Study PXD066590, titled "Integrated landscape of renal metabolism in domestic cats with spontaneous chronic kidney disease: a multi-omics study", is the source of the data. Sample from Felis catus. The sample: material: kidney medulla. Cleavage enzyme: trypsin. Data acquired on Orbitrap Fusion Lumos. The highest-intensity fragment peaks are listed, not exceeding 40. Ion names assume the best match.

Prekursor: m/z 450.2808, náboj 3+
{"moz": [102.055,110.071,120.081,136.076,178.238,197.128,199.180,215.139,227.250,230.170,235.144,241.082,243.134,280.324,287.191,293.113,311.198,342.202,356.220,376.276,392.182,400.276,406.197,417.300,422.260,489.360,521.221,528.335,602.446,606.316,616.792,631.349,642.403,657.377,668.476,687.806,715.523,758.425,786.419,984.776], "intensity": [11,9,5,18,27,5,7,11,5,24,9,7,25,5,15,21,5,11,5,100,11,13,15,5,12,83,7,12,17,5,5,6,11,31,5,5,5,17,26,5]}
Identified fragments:
y1 +K(+229.16): 376.276
y2 +L: 489.360
y3 +L: 602.446
y4 +L: 715.523
b2 +LE: 243.134
b3 +V: 342.202
a2: 215.139
int YE: 293.113
int ELL: 356.220
int EVY: 392.182
int YEL: 406.197
int EVYE: 521.221
imm E: 102.055
imm Y: 136.076
cleaved tag: 230.170
Top hit: LEVYELLLK(+229.16) [99%]
PTMs: a TMT 6/10/11-plex tag on K9 | Calculated mass: 1347.8216 Da | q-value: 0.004 | From protein: Inter-alpha-trypsin inhibitor heavy chain 4 (ITIH4, A0ABI7XZM6) | Residues: 209-217 | Measured neutral mass: 1347.821 Da | Order not shown by the fragments: L1-E2, Y4-E5